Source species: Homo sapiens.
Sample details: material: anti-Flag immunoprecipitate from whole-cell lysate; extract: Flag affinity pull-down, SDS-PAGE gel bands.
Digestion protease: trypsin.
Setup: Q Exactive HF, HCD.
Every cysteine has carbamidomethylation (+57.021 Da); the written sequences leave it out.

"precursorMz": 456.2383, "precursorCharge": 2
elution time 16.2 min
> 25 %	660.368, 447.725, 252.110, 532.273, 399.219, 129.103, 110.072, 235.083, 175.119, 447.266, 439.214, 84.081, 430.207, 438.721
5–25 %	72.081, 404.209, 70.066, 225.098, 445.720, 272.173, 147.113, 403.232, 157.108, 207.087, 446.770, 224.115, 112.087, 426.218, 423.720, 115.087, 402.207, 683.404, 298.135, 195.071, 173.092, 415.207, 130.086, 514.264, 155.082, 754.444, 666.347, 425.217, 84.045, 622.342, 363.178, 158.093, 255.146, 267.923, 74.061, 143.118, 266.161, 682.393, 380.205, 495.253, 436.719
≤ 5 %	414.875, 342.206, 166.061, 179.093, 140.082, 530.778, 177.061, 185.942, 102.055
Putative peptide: NHKEVER
Confidence: near certain
Close rivals: n/a
PTMs: none | Molecular formula: C37H62N14O13 | Precursor mass error: -0.0 ppm | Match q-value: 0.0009 | From protein: Tight junction protein 1 (TJP1, Q07157) | Protein positions: 565-571 | Order not shown by the fragments: V5-E6
Labelled peaks:
- y(5), 660.37
- p-NH3^2, 447.73
- b(2), 252.11
- y(4), 532.27
- y(6)^2, 399.22
- immonium H, 110.07
- b(2)-NH3, 235.08
- y(1), 175.12
- immonium K-NH3, 84.08
- immonium V, 72.08
- y(3), 403.23
- y(1)-H2O, 157.11
- a(2), 224.12
- immonium R-NH3, 112.09
- y(4)-H2O, 514.26
- immonium E-H2O, 84.05
- b(3)-NH3, 363.18
- y(1)-NH3, 158.09
- int(HK), 266.16
- b(3), 380.21
- immonium E, 102.06